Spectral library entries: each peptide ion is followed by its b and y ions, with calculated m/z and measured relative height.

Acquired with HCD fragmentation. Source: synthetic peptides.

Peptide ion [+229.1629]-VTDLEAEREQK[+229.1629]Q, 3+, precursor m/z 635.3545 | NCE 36
147.076 | 14 "y(1)"
329.239 | 29 "b(1)"
430.286 | 6 "b(2)"
459.272 | 35 "y(5)^2"
504.334 | 26 "y(2)"
545.313 | 91 "b(3)"
559.312 | 69 "y(7)^2"
572.314 | 12 "b(8)^2"
623.833 | 5 "y(8)^2"
632.393 | 20 "y(3)"
636.835 | 5 "b(9)^2"
658.397 | 32 "b(4)"
680.375 | 100 "y(9)^2"
700.865 | 5 "b(10)^2"
737.889 | 11 "y(10)^2"
761.435 | 21 "y(4)"
787.440 | 54 "b(5)"
788.412 | 51 "y(11)^2"
858.477 | 19 "b(6)"
987.520 | 9 "b(7)"
1046.579 | 4 "y(6)"

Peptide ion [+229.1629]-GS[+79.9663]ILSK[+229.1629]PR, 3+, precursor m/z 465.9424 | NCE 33
175.119 | 24 "y(1)"
272.172 | 37 "y(2)"
287.192 | 7 "b(1)"
315.218 | 19 "y(3)^2"
358.734 | 100 "y(4)^2"
415.276 | 34 "y(5)^2"
454.190 | 11 "b(2)"
471.819 | 57 "y(6)^2"
562.828 | 14 "b(6)^2"
567.274 | 2 "b(3)"
611.354 | 3 "b(7)^2"
680.358 | 6 "b(4)"
716.462 | 2 "y(4)"

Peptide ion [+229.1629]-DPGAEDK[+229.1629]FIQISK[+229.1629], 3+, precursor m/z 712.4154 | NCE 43
345.197 | 100 "b(1)"
376.276 | 19 "y(1)"
442.250 | 2 "b(2)"
463.308 | 31 "y(2)"
499.271 | 5 "b(3)"
570.308 | 5 "b(4)"
576.392 | 14 "y(3)"
586.322 | 8 "b(7)^2"
659.856 | 8 "b(8)^2"
661.434 | 9 "y(7)^2"
699.351 | 4 "b(5)"
704.450 | 12 "y(4)"
716.398 | 6 "b(9)^2"
718.948 | 1 "y(8)^2"
780.427 | 6 "b(10)^2"
814.378 | 15 "b(6)"
817.534 | 6 "y(5)"
896.024 | 7 "y(12)^2"
964.603 | 4 "y(6)"

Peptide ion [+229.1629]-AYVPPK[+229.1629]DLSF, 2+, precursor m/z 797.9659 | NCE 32
301.207 | 22 "b(1)"
464.271 | 54 "b(2)"
516.800 | 8 "y(7)^2"
557.855 | 6 "b(6)^2"
563.339 | 74 "b(3)"
615.368 | 39 "b(7)^2"
660.392 | 2 "b(4)"
671.910 | 10 "b(8)^2"
715.426 | 12 "b(9)^2"
838.487 | 3 "y(5)"
935.540 | 13 "y(6)"
1032.593 | 100 "y(7)"
1131.661 | 9 "y(8)"
1294.724 | 7 "y(9)"

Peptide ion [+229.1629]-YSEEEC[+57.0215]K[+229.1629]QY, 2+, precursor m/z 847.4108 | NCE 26
393.234 | 29 "b(1)"
480.266 | 9 "b(2)"
609.308 | 18 "b(3)"
667.398 | 9 "y(3)"
692.845 | 32 "b(7)^2"
738.351 | 18 "b(4)"
756.874 | 100 "b(8)^2"
827.428 | 26 "y(4)"
867.393 | 23 "b(5)"
956.471 | 17 "y(5)"
1027.424 | 5 "b(6)"
1085.513 | 17 "y(6)"
1214.556 | 9 "y(7)"
1301.588 | 33 "y(8)"

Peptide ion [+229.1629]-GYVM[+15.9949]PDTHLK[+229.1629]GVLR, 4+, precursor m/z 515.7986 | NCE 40
175.119 | 25 "y(1)"
287.192 | 16 "b(1)"
288.203 | 4 "y(2)"
351.236 | 8 "y(7)^3"
384.919 | 4 "y(8)^3"
387.271 | 1 "y(3)"
401.279 | 25 "y(5)^2"
444.293 | 12 "y(4)"
450.255 | 100 "b(2)"
455.612 | 3 "y(10)^3"
457.821 | 45 "y(6)^2"
526.351 | 24 "y(7)^2"
537.646 | 2 "y(12)^3"
549.323 | 95 "b(3)"
576.874 | 43 "y(8)^2"
634.388 | 14 "y(9)^2"
682.914 | 36 "y(10)^2"
696.359 | 11 "b(4)"
801.551 | 4 "y(5)"
908.439 | 2 "b(6)"
914.635 | 4 "y(6)"
1051.694 | 1 "y(7)"

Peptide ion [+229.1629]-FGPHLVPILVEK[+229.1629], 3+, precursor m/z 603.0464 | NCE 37
334.690 | 100 "b(4)^2"
376.276 | 16 "y(1)"
377.239 | 9 "b(1)"
391.232 | 32 "b(5)^2"
434.260 | 18 "b(2)"
440.766 | 10 "b(6)^2"
464.307 | 3 "y(6)^2"
489.292 | 2 "b(7)^2"
505.318 | 27 "y(2)"
531.313 | 17 "b(3)"
545.834 | 1 "b(8)^2"
604.387 | 30 "y(3)"
668.372 | 33 "b(4)"
717.471 | 34 "y(4)"
781.456 | 19 "b(5)"
830.555 | 7 "y(5)"
880.524 | 13 "b(6)"
927.608 | 36 "y(6)"
1026.676 | 2 "y(7)"

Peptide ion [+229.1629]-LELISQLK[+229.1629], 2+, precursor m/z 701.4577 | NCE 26
343.254 | 55 "b(1)"
376.276 | 58 "y(1)"
472.297 | 67 "b(2)"
489.360 | 30 "y(2)"
585.381 | 55 "b(3)"
617.418 | 24 "y(3)"
698.465 | 100 "b(4)"
704.450 | 100 "y(4)"
785.497 | 24 "b(5)"
817.534 | 47 "y(5)"
913.556 | 23 "b(6)"
930.619 | 55 "y(6)"
1026.640 | 38 "b(7)"
1059.661 | 55 "y(7)"

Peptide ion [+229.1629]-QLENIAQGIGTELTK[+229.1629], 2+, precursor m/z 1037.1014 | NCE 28
358.229 | 83 "b(1)"
376.276 | 64 "y(1)"
471.313 | 51 "b(2)"
477.323 | 50 "y(2)"
590.407 | 48 "y(3)"
600.355 | 65 "b(3)"
714.398 | 100 "b(4)"
719.450 | 21 "y(4)"
820.498 | 17 "y(5)"
827.482 | 98 "b(5)"
877.519 | 94 "y(6)"
898.520 | 68 "b(6)"
990.603 | 21 "y(7)"
1026.578 | 64 "b(7)"
1047.625 | 90 "y(8)"
1083.600 | 37 "b(8)"
1175.683 | 38 "y(9)"
1196.684 | 42 "b(9)"
1246.720 | 89 "y(10)"
1253.705 | 8 "b(10)"
1354.753 | 9 "b(11)"
1359.804 | 19 "y(11)"
1473.847 | 28 "y(12)"
1483.795 | 14 "b(12)"
1596.879 | 8 "b(13)"
1602.890 | 20 "y(13)"
1697.927 | 11 "b(14)"
1715.974 | 20 "y(14)"

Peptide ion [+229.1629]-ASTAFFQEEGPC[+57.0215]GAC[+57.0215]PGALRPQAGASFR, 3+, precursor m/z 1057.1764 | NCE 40
175.119 | 60 "y(1)"
301.207 | 46 "b(1)"
322.187 | 8 "y(2)"
388.239 | 35 "b(2)"
409.219 | 6 "y(3)"
480.257 | 6 "y(4)"
489.287 | 55 "b(3)"
537.278 | 15 "y(5)"
551.809 | 2 "y(10)^2"
560.324 | 94 "b(4)"
587.328 | 1 "y(11)^2"
608.315 | 13 "y(6)"
664.365 | 11 "y(13)^2"
707.393 | 100 "b(5)"
736.374 | 6 "y(7)"
744.380 | 3 "y(14)^2"
779.899 | 2 "y(15)^2"
808.410 | 5 "y(16)^2"
833.426 | 84 "y(8)"
854.461 | 39 "b(6)"
888.425 | 1 "y(17)^2"
936.951 | 5 "y(18)^2"
965.462 | 22 "y(19)^2"
982.520 | 26 "b(7)"
989.528 | 3 "y(9)"
1029.983 | 5 "y(20)^2"
1094.505 | 5 "y(21)^2"
1111.562 | 20 "b(8)"
1173.649 | 2 "y(11)"
1232.068 | 2 "y(23)^2"
1240.605 | 15 "b(9)"
1281.607 | 4 "b(22)^2"
1297.626 | 10 "b(10)"
1305.602 | 2 "y(24)^2"
1327.723 | 2 "y(13)"

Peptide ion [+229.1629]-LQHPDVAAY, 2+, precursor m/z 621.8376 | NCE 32
182.081 | 3 "y(1)"
253.118 | 2 "y(2)"
343.254 | 2 "b(1)"
353.216 | 1 "b(4)^2"
410.729 | 100 "b(5)^2"
460.264 | 32 "b(6)^2"
471.313 | 14 "b(2)"
495.782 | 31 "b(7)^2"
531.301 | 6 "b(8)^2"
608.372 | 21 "b(3)"
820.451 | 2 "b(5)"

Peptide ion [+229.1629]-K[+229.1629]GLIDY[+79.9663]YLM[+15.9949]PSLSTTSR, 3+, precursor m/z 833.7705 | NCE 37
175.119 | 10 "y(1)"
262.151 | 3 "y(2)"
294.218 | 4 "b(1)^2"
322.728 | 9 "b(2)^2"
363.199 | 4 "y(3)"
379.270 | 30 "b(3)^2"
424.727 | 8 "y(8)^2"
435.812 | 18 "b(4)^2"
464.246 | 5 "y(4)"
493.326 | 100 "b(5)^2"
498.245 | 1 "y(9)^2"
551.278 | 13 "y(5)"
587.428 | 5 "b(1)"
614.841 | 46 "b(6)^2"
644.450 | 3 "b(2)"
664.362 | 8 "y(6)"
696.372 | 50 "b(7)^2"
751.394 | 11 "y(7)"
752.914 | 28 "b(8)^2"
757.534 | 4 "b(3)"
826.432 | 7 "b(9)^2"
848.447 | 65 "y(8)"
870.618 | 2 "b(4)"
985.645 | 6 "b(5)"
995.483 | 5 "y(9)"
1108.567 | 2 "y(10)"
1228.674 | 2 "b(6)"
1391.738 | 2 "b(7)"
1504.822 | 2 "b(8)"

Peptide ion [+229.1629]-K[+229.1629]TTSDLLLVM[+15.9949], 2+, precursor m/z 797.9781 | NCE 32
166.053 | 16 "y(1)"
265.122 | 16 "y(2)"
378.206 | 3 "y(3)"
496.295 | 36 "b(5)^2"
552.837 | 43 "b(6)^2"
587.428 | 2 "b(1)"
609.379 | 100 "b(7)^2"
665.921 | 74 "b(8)^2"
715.455 | 16 "b(9)^2"
991.582 | 6 "b(5)"
1104.667 | 6 "b(6)"
1217.751 | 11 "b(7)"
1330.835 | 7 "b(8)"
1429.903 | 1 "b(9)"